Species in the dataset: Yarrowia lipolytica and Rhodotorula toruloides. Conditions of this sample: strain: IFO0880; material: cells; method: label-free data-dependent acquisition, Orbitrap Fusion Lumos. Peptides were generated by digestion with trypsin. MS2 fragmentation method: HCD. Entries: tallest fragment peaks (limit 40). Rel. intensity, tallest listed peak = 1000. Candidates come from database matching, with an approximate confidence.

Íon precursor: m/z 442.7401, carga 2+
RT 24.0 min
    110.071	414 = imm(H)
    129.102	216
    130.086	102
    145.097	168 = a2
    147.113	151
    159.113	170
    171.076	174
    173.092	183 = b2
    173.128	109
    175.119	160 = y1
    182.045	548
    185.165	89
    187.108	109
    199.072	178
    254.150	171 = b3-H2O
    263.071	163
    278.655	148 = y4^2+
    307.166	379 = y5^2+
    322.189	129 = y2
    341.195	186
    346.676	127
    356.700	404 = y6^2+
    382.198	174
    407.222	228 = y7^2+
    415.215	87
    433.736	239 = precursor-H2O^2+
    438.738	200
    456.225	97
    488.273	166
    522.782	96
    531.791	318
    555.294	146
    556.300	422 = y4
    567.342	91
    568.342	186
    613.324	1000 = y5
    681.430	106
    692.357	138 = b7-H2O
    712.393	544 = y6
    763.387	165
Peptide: ATVGPHFR, 99%
Mods: none
Calculated mass: 883.4664 Da
Matched intensity: 53%
Cleavages seen: 6 of 7
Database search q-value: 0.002
Stretches of unproven order: P5-H6